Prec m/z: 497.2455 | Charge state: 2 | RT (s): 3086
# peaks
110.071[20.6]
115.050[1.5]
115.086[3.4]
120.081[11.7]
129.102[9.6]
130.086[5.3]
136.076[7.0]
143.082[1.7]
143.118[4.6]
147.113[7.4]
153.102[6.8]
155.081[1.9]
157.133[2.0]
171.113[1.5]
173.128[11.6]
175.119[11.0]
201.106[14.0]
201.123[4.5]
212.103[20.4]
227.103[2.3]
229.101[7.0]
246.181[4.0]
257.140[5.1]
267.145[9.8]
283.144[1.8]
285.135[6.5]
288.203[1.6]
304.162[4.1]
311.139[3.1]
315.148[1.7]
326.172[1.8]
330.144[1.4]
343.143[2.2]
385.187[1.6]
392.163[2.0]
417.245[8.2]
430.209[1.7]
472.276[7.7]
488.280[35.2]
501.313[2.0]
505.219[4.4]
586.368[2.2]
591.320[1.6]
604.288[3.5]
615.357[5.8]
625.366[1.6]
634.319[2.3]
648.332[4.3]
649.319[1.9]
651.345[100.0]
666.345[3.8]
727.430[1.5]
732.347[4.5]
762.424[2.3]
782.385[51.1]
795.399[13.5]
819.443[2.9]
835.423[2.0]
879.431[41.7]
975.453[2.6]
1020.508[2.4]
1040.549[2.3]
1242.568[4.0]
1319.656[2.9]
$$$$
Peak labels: 651.345 = y5, 782.385 = y6, 879.431 = y7, 488.280 = y4, 212.103 = b3, 201.106 = PM-28 internal, 175.119 = y1, 417.245 = y3, 136.076 = immonium Y, 229.101 = PM internal, 304.162 = y2, 634.319 = y5-17, 343.143 = b4, 392.163 = PMY internal, 155.081 = GP internal, 315.148 = a4, 115.050 = b2
ID: GGPMYALER (99%)
Molecular formula: C43H68N12O13S | Calculated monoisotopic mass: 992.4750 Da | Intensity explained: 60% | Bond coverage: 7 of 8 | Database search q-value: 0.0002 | Neutral mass: 992.476 Da | Residues the ladder does not order: none

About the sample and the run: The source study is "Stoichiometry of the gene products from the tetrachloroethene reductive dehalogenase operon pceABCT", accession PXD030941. The peptides result from digestion with trypsin. The instrument in this experiment was Orbitrap Exploris 480.